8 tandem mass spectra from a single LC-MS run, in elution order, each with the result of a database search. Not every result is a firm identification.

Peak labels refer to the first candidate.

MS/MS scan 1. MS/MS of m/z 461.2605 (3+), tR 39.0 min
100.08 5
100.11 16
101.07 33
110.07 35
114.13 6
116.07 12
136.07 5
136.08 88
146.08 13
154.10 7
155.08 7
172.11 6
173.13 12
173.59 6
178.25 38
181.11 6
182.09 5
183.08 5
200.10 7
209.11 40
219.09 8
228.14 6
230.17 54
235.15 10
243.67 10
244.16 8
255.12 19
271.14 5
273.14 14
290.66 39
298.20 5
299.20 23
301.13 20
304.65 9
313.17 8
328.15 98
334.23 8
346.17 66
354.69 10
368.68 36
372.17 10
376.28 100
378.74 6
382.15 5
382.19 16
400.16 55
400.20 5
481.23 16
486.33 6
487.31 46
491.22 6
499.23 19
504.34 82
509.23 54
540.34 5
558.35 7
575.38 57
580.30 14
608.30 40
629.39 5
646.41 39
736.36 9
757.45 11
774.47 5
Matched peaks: {"376.28": "y1", "328.15": "b3-H2O", "136.08": "Y immonium", "504.34": "y2", "346.17": "b3", "575.38": "y3", "230.17": "intact tag", "509.23": "b4", "487.31": "y2-NH3", "608.30": "b5", "209.11": "b2", "646.41": "y4", "368.68": "b6^2", "110.07": "H immonium", "101.07": "Q immonium", "301.13": "internal-HY", "255.12": "b4^2", "481.23": "a4", "580.30": "a5", "273.14": "internal-HY-CO", "757.45": "y5-NH3", "372.17": "internal-AHY", "304.65": "b5^2", "736.36": "b6", "244.16": "y2-NH3^2", "558.35": "y3-NH3", "200.10": "internal-QA", "172.11": "internal-QA-CO", "173.59": "b3^2", "181.11": "a2", "228.14": "internal-VQ", "491.22": "b4-H2O", "486.33": "y2-H2O", "629.39": "y4-NH3", "774.47": "y5", "271.14": "internal-QAA", "400.20": "internal-HYV"}
Peptide: HAHYVQAAQK[+229.1629] [0.99]

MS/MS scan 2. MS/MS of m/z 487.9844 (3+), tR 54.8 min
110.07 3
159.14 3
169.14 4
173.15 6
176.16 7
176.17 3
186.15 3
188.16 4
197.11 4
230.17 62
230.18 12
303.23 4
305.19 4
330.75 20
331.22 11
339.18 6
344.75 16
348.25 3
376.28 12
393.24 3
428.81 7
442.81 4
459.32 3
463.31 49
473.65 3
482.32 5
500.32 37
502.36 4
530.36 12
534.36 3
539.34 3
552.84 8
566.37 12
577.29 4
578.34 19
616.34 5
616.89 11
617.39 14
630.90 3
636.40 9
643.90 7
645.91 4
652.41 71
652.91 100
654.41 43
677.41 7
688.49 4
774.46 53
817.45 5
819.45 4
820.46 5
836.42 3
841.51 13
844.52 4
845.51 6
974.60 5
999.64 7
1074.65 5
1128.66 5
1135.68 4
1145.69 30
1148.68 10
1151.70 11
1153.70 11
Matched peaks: {"230.17": "intact tag", "774.46": "y5", "463.31": "y2", "500.32": "b5^2", "578.34": "y3", "344.75": "b2^2", "376.28": "y1", "566.37": "y6^2", "331.22": "b1", "677.41": "y4", "999.64": "b5", "303.23": "a1", "688.49": "b2", "442.81": "b4^2"}
Peptide: [+229.1629]-TK[+229.1629]PVDSK[+229.1629] [0.99]

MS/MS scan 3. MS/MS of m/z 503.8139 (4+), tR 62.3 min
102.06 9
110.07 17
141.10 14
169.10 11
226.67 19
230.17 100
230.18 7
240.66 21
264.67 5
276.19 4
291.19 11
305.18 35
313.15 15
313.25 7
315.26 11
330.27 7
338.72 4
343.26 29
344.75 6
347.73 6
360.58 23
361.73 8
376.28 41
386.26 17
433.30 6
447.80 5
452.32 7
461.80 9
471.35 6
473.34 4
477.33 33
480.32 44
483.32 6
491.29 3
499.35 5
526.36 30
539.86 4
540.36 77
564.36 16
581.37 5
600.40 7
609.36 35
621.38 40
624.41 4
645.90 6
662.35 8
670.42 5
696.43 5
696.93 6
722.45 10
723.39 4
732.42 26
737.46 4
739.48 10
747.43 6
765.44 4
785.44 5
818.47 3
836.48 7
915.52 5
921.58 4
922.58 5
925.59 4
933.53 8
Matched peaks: nothing assigned
Peptide: unknown

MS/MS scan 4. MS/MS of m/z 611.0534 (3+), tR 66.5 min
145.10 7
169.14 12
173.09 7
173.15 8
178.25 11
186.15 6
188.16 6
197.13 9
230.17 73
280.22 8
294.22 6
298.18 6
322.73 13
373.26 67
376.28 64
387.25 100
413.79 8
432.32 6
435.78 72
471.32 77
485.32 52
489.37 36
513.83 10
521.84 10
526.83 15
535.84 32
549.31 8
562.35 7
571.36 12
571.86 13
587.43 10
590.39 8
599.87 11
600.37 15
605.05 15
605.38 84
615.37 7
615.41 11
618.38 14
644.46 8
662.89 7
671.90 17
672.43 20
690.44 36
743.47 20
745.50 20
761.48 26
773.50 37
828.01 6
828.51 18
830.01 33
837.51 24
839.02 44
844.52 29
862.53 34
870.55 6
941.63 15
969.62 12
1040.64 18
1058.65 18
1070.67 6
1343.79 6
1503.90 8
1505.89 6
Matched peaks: nothing assigned
Peptide: unidentified

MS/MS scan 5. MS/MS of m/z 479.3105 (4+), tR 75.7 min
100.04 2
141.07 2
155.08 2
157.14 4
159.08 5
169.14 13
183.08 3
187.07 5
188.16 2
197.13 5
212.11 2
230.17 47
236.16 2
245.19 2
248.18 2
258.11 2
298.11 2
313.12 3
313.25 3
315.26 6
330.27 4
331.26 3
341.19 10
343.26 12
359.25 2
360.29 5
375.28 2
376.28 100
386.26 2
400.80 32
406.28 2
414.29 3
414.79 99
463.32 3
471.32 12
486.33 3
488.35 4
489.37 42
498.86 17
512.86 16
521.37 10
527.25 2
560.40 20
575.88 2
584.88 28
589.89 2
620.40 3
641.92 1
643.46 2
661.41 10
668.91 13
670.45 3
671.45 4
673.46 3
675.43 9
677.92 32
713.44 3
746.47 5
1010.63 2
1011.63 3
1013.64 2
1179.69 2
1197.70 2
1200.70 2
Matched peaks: nothing assigned
Peptide: not identified

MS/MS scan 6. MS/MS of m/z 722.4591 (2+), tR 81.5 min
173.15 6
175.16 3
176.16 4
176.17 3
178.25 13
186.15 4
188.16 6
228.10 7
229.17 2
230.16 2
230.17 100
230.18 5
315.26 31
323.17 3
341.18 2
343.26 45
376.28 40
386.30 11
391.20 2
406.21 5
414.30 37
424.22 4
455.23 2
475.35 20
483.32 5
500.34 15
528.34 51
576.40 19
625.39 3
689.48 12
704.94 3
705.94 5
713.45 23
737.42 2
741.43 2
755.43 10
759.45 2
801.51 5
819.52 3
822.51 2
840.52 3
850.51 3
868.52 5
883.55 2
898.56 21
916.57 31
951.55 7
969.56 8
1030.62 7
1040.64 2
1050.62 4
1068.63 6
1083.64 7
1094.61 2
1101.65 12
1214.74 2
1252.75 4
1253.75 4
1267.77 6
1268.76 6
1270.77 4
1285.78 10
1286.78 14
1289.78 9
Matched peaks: nothing assigned
Peptide: unknown

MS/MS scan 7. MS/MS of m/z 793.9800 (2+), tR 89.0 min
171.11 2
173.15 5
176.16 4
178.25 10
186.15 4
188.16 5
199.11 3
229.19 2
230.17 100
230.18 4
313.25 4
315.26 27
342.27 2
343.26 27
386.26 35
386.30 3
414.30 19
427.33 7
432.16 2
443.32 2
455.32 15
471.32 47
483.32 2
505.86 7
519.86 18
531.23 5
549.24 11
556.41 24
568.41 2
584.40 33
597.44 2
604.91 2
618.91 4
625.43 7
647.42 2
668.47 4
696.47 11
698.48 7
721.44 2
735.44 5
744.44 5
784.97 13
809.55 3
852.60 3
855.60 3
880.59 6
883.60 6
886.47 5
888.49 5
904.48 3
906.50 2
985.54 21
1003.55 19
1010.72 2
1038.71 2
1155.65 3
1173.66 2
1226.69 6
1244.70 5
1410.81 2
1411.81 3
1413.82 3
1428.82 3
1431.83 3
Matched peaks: {"230.17": "intact tag", "471.32": "b3", "584.40": "b4", "343.26": "b1", "315.26": "a1", "556.41": "a4", "985.54": "y7-H2O", "414.30": "b2", "1003.55": "y7", "519.86": "b6^2", "455.32": "internal-PK[+229.1629]", "784.97": "precursor-H2O^2", "549.24": "y5", "427.33": "internal-PK[+229.1629]-CO", "625.43": "internal-GLPK[+229.1629]", "1226.69": "y10-H2O", "735.44": "b10^2", "531.23": "y5-H2O", "1244.70": "y10", "888.49": "y6-H2O", "886.47": "internal-PK[+229.1629]P[+15.9949]TGC[+57.0215]", "386.30": "a2", "1155.65": "y9-H2O", "432.16": "internal-P[+15.9949]TGC[+57.0215]", "1038.71": "b6", "443.32": "a3", "1010.72": "a6", "906.50": "y6", "171.11": "internal-GL", "1173.66": "y9", "568.41": "internal-LPK[+229.1629]"}
Peptide: [+229.1629]-IAGLPK[+229.1629]P[+15.9949]TGC[+57.0215]V [0.50]

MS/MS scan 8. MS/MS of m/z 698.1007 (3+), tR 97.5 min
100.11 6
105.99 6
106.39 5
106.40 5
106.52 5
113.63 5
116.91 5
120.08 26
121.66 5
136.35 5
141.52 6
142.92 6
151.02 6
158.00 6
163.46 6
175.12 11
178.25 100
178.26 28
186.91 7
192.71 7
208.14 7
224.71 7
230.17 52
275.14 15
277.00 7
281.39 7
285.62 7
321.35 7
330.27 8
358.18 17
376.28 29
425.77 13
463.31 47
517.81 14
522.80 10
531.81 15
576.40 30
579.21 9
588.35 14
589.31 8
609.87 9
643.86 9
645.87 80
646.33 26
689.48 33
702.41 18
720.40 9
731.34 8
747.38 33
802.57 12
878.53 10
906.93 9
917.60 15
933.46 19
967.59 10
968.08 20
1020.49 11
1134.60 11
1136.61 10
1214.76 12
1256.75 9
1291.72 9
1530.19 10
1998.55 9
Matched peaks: {"645.87": "b7^2", "230.17": "intact tag", "463.31": "y2", "689.48": "y4", "576.40": "y3", "376.28": "y1", "702.41": "b8^2", "917.60": "y6", "531.81": "b5^2", "588.35": "b6^2", "1214.76": "y9", "802.57": "y5", "878.53": "b3", "522.80": "b5-H2O^2"}
Peptide: [+229.1629]-M[+31.9898]K[+229.1629]QPSLDILLSK[+229.1629] [0.90]

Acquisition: Organism of origin: Desulfitobacterium hafniense DCB-2. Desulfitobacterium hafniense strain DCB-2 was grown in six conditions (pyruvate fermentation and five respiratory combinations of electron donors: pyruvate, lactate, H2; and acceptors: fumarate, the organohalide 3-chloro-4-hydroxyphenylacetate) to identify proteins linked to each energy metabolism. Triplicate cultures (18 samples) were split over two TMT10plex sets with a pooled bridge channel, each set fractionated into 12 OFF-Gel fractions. Sample details: strain: DCB-2; material: cells; extract: OFF-Gel peptide fraction; fraction: 11. The protease here was trypsin. Acquisition details: instrument Orbitrap Fusion Lumos, fragmentation HCD.